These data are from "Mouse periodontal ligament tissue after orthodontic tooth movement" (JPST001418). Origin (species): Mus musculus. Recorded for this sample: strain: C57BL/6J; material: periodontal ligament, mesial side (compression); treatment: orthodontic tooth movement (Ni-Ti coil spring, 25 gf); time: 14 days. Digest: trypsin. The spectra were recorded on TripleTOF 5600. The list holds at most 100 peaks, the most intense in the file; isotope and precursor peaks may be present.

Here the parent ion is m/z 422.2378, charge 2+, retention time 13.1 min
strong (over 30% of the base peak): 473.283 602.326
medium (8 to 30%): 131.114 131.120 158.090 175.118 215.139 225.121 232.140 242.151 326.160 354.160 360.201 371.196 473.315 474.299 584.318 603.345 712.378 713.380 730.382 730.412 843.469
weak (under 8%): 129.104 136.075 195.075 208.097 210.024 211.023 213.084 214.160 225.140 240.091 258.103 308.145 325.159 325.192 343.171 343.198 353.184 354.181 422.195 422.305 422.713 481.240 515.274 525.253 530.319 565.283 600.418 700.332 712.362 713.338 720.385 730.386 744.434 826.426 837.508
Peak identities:
175.118  y1 +R
232.140  y2 +G
360.201  y3 +Q
473.283  y4 +L
602.326  y5 +E
730.386  y6 +Q
242.151  b2 +LQ
371.196  b3 +E
158.090  y1-NH3
343.171  y3-NH3
584.318  y5-H2O
712.378  y6-H2O
225.121  b2-NH3
353.184  b3-H2O
343.198  a3
843.469  precursor
Best hit: LQELQGR
P(correct): 99%
Mods: none; Molecular formula: C35H62N12O12; Calculated monoisotopic mass: 842.4610 Da; Explained intensity: 53%